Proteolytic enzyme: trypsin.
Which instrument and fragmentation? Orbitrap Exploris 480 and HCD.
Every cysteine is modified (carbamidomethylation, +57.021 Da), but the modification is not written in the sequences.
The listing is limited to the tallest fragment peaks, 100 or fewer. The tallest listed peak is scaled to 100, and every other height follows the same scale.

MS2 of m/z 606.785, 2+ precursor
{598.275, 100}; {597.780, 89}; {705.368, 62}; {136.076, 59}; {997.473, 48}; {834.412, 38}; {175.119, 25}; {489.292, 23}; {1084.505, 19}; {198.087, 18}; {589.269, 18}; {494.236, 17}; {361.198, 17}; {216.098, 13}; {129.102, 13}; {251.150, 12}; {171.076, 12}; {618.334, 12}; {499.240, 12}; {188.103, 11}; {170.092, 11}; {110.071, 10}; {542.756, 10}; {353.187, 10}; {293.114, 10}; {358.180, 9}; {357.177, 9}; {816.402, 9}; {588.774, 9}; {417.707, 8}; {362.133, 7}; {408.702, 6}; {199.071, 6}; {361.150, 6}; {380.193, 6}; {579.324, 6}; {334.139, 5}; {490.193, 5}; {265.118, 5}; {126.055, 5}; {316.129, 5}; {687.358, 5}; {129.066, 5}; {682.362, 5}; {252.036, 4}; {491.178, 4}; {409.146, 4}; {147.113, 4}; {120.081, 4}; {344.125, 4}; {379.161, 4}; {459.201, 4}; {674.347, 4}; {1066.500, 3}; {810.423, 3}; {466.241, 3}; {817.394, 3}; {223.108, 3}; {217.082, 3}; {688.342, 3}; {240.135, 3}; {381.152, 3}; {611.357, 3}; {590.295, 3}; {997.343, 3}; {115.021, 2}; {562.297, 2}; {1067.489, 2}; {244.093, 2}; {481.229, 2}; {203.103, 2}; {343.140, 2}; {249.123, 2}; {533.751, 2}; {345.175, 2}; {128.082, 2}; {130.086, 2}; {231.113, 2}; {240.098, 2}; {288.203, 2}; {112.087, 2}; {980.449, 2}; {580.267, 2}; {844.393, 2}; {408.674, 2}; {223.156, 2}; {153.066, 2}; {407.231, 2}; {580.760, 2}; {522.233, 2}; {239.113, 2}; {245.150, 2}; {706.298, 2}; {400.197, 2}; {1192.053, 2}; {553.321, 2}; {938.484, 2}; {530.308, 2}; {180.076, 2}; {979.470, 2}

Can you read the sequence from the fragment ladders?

Taking the precursor at m/z 606.785 with its charge of 2+, we get a neutral mass of 1211.555 Da.

y ladder, read from the C-terminal end, beginning with water plus a proton (19.018):
y1 175.119: +156.101 = R
y2 361.198: +186.079 = W
y3 489.292: +128.094 = K
y4 618.334: +129.042 = E
y5 705.368: +87.034 = S
y6 834.412: +129.044 = E
y7 997.473: +163.061 = Y
y8 1084.505: +87.032 = S
From the final y ion to the full peptide (MH+): 128.06 = Q

b fragments, read from the N-terminus, starting with one proton (1.007):
b2 216.098: +215.091 = a gap that may be N + T, or Q + S (this step gives no order)
b3 379.161: +163.063 = Y

Record: peptide QSYESEKWR, matched; mass 1211.557 Da, calculated.

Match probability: 99%
Fragment assignments:
| m/z | ion |
|---|---|
| 175.119 | y1 |
| 361.198 | y2 |
| 489.292 | y3 |
| 618.334 | y4 |
| 705.368 | y5 |
| 353.187 | y5(2+) |
| 834.412 | y6 |
| 417.707 | y6(2+) |
| 997.473 | y7 |
| 499.240 | y7(2+) |
| 1084.505 | y8 |
| 542.756 | y8(2+) |
| 216.098 | b2 |
| 379.161 | b3 |
| 687.358 | y5-H2O |
| 688.342 | y5-NH3 |
| 816.402 | y6-H2O |
| 408.702 | y6-H2O(2+) |
| 979.470 | y7-H2O |
| 980.449 | y7-NH3 |
| 1066.500 | y8-H2O |
| 533.751 | y8-H2O(2+) |
| 198.087 | b2-H2O |
| 199.071 | b2-NH3 |
| 361.150 | b3-H2O |
| 362.133 | b3-NH3 |
| 490.193 | b4-H2O |
| 491.178 | b4-NH3 |
| 188.103 | a2 |
| 597.780 | precursor-H2O(2+) |
| 598.275 | precursor-NH3(2+) |
| 217.082 | internal ES |
| 265.118 | internal YE-CO |
| 293.114 | internal YE |
| 345.175 | internal SEK |
| 112.087 | imm(R-NH3) |
| 136.076 | imm(Y) |